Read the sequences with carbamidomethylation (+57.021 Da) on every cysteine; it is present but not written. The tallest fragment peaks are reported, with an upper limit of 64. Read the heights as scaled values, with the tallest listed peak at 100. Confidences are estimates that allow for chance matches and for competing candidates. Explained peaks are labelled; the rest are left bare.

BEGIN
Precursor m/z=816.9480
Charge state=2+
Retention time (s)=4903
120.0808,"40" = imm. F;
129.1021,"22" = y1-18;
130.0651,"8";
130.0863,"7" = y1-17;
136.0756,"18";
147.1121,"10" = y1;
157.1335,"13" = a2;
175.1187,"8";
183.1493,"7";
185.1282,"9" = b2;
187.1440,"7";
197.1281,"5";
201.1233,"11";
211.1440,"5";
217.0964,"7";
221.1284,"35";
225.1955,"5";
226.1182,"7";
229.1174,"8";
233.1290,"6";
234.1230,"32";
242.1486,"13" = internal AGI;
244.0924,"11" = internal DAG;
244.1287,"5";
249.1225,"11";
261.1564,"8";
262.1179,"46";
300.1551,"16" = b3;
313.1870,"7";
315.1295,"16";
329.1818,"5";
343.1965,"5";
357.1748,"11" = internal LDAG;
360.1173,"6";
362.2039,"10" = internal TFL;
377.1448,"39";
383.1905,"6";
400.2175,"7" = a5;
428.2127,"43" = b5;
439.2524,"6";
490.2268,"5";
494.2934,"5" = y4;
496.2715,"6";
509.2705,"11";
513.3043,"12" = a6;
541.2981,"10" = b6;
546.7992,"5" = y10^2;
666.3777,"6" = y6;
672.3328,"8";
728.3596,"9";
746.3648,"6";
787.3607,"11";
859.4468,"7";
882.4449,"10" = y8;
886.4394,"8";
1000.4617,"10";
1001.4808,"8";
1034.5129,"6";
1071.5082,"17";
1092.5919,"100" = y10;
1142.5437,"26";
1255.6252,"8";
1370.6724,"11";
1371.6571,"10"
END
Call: ALDAGIPLTDATFLSK
Certainty: very high
Modified residues: none
Elemental formula: C74H121N17O24
Calculated monoisotopic mass: 1631.8770 Da
Bond coverage: 8 of 15
Precursor neutral mass: 1631.881 Da

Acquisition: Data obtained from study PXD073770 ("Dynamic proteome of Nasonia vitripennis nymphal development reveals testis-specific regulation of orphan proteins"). organism=Nasonia vitripennis. The digest was prepared with trypsin. Instrument = Q Exactive HF.